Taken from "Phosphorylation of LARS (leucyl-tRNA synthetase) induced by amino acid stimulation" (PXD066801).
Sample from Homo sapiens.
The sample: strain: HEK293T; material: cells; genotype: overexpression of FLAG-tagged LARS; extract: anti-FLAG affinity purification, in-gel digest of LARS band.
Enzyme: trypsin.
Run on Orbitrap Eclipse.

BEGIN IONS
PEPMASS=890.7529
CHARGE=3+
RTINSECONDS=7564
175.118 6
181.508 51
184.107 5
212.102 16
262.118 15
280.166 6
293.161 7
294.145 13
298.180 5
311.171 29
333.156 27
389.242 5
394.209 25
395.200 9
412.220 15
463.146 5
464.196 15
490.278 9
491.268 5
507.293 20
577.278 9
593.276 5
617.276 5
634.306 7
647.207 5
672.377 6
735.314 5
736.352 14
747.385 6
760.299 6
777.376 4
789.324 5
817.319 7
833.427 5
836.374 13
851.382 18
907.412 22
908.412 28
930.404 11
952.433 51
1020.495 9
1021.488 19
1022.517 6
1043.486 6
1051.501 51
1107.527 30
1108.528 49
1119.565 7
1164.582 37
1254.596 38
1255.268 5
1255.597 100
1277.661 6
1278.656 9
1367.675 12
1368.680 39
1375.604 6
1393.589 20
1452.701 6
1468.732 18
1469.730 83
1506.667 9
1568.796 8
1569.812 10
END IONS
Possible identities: {"NFAMIGLGC[Carbamidomethyl]GEGGEIIVTDMDTIEK": "99%"}
Modified residues: carbamidomethylation on C9; Precursor error: -0.7 ppm; Share of listed intensity explained: 29%; Backbone bonds with an ion: 14 of 24; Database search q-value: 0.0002; Source protein: Ubiquitin-like modifier-activating enzyme 1 (UBA1, P22314); Position in protein: 486-510; Neutral mass: 2669.237 Da; Residues whose order the peaks leave open: N1-F2, G8-E14, M20-D21, I23-K25
Annotated peaks: b2+ (262.118), b3+ (333.156), y3+ (389.242), int. TDMD (463.146), b4+ (464.196), y4+ (490.278), b5+ (577.278), b6-NH3+ (617.276), b6+ (634.306), y6+ (736.352), b7+ (747.385), y7+ (851.382), y8+ (952.433), y9+ (1051.501), y10+ (1164.582), y11+ (1277.661), y11+ 13C (1278.656), b14+ (1393.589), b15+ (1506.667)
Likely interfering peptide: NPVTIFSLATNEMWR [z=2] - y1+ (175.118), b2+ (212.102), b3+ (311.171), b4+ (412.220), y6+ (836.374), y7+ (907.412), y8+ (1020.495), y9+ (1107.527), y10+ (1254.596), y11+ (1367.675), y12+ (1468.732)